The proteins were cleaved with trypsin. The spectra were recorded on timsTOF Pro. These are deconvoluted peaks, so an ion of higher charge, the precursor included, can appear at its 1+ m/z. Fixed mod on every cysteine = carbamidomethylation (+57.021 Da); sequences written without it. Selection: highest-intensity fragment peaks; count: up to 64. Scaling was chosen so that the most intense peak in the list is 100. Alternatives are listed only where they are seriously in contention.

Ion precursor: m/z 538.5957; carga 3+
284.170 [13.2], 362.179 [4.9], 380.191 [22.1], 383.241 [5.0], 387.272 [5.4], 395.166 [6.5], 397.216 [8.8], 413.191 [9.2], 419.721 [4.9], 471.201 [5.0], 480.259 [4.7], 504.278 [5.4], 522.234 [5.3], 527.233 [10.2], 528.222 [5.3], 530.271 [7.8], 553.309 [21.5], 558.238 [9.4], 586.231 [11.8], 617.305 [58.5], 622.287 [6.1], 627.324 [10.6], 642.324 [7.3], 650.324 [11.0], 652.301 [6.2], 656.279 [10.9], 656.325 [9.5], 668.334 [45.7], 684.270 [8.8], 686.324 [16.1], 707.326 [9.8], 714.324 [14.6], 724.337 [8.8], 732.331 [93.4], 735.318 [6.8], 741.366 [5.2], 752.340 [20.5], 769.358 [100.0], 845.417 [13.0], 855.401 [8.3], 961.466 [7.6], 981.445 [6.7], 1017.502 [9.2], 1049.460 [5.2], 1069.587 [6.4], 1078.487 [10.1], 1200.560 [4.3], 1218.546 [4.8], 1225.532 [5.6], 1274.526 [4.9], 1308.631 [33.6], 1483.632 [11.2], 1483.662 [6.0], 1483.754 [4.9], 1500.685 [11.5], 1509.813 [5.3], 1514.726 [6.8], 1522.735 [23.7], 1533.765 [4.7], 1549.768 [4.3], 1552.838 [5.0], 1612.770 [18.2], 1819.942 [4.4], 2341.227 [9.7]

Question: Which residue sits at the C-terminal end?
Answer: It is lysine (K).

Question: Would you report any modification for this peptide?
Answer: Yes, namely oxidation on M10.

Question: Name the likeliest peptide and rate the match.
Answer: LEHQFNIDSM[Oxidation]VHK
Chance of being right: 0.99

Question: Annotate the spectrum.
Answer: 284.170 = y2 | 362.179 = b3-H2O | 380.191 = b3 | 383.241 = y3 | 395.166 = int(EHQ) | 413.191 = int(HQF) | 471.201 = int(SM[Oxidation]VH) | 527.233 = int(HQFN) | 530.271 = y4 | 553.309 = y5-CH4SO | 617.305 = y5 | 668.334 = y6-CH4SO | 686.324 = y11^2 | 714.324 = y6-H2O | 732.331 = y6 | 741.366 = a6 | 769.358 = b6 | 845.417 = y7 | 1483.662 = y12-NH3 | 1500.685 = y12

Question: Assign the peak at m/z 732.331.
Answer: The ion observed at m/z 732.331 is y6. It represents the last 6 residues (DSMVHK), charge 1+.

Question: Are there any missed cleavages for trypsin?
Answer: No, none.